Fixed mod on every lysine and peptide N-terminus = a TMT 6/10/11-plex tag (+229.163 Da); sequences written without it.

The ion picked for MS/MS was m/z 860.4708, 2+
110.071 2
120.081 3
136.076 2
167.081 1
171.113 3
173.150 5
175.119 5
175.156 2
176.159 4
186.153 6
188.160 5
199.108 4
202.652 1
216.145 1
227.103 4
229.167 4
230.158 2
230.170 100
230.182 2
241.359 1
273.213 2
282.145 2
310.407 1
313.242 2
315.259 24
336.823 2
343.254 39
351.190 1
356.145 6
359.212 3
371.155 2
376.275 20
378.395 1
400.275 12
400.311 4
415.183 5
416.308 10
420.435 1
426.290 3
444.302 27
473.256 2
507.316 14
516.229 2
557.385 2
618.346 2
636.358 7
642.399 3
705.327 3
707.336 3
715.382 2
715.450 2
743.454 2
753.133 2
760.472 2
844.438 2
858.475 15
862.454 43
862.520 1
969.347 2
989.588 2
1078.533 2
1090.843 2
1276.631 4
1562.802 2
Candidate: LTPTTDPEEMK - 99%
PTMs: only the fixed ones
Calculated mass: 1718.9166 Da
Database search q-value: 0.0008
Source protein: N-acyl-aliphatic-L-amino acid amidohydrolase (KIW84_022447, A0A9D4YEF2)
Location: 307-317
Stretches of unproven order: P3-T4, P7-E8
Peaks accounted for: TP-CO internal 171.113, TP internal 199.108, PE internal 227.103, intact tag 230.170, a1 315.259, b1 343.254, PEE internal 356.145, y1 376.275, PTTD internal 415.183, a2 416.308, b2-H2O 426.290, b2 444.302, y2 507.316, y3-H2O 618.346, y3 636.358, b4 642.399, a5 715.450, b5 743.454, y5-H2O 844.438, b6 858.475, y5 862.454, y7 1078.533, y9 1276.631

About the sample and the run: The biological material was derived from Lathyrus oleraceus subsp. oleraceus. Recorded for this sample: material: seed protein isolate. The proteins had been digested by trypsin. Fragmentation: HCD; instrument: Q Exactive.